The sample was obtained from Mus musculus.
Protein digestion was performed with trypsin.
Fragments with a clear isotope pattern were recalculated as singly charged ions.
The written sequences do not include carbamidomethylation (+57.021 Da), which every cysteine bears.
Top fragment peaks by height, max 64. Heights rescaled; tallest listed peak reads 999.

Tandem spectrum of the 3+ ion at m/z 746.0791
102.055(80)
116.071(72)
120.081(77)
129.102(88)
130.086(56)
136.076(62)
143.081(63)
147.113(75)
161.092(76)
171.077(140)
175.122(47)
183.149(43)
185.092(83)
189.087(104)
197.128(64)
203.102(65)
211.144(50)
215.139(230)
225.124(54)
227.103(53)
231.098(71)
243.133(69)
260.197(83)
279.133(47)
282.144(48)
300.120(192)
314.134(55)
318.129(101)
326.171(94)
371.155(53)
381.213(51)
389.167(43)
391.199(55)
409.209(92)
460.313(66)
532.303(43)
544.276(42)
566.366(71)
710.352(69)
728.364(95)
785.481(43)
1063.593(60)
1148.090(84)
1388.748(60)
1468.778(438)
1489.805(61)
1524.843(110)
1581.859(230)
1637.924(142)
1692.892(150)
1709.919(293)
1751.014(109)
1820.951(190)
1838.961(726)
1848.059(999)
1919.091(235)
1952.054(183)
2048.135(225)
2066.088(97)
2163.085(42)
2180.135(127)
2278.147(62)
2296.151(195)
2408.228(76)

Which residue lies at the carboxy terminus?
Lysine (K)

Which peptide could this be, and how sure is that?
STEAPLIIRPDSGNPLDTVLK
Certainty: 99%
Alternatives: none

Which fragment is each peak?
147.113 y1 | 260.197 y2 | 460.313 y4 | 785.481 y7 | 1524.843 y14 | 1637.924 y15 | 1751.014 y16 | 1848.059 y17 | 1919.091 y18 | 2048.135 y19 | 189.087 b2 | 318.129 b3 | 389.167 b4 | 129.102 y1-H2O | 130.086 y1-NH3 | 171.077 b2-H2O | 300.120 b3-H2O | 371.155 b4-H2O | 161.092 a2 | 326.171 int PLD | 102.055 immonium E

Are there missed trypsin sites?
Zero.